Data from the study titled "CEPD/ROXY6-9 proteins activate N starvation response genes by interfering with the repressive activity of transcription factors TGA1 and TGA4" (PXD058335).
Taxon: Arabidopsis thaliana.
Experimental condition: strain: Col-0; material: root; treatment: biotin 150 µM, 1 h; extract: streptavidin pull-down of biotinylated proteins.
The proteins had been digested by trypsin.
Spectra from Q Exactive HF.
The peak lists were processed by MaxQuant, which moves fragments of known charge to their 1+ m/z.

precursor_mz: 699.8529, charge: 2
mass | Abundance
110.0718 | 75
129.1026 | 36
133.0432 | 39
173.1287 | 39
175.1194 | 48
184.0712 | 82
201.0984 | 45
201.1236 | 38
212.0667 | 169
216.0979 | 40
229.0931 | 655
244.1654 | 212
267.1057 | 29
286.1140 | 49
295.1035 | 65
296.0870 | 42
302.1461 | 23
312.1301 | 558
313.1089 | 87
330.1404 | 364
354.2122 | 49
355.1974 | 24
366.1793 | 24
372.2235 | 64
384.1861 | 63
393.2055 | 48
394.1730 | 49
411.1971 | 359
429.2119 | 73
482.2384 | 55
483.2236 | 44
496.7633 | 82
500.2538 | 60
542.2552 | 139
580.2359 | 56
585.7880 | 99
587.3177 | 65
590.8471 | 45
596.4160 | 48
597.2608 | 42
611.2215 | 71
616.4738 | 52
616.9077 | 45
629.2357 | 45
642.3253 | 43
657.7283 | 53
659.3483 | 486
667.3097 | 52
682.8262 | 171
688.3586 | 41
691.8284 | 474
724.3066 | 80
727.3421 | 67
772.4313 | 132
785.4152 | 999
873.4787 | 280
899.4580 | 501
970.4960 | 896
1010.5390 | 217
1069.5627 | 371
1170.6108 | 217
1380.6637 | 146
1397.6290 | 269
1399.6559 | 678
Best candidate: NNTVANPTSQQPK - almost certain
Error: +1.0 ppm
Matched peaks: 129.1026 = y1-H2O, 173.1287 = int TV-CO, 201.0984 = a2, 201.1236 = int TV, 212.0667 = b2-NH3, 216.0979 = int NT, 229.0931 = b2, 244.1654 = y2, 302.1461 = a3, 312.1301 = b3-H2O, 330.1404 = b3, 354.2122 = y3-H2O, 355.1974 = y3-NH3, 372.2235 = y3, 384.1861 = int ANPT, 411.1971 = b4-H2O, 429.2119 = b4, 482.2384 = b5-H2O, 483.2236 = b5-NH3, 542.2552 = int PTSQQ, 587.3177 = y5, 597.2608 = b6-NH3, 688.3586 = y6, 785.4152 = y7, 899.4580 = y8, 970.4960 = y9, 1069.5627 = y10, 1170.6108 = y11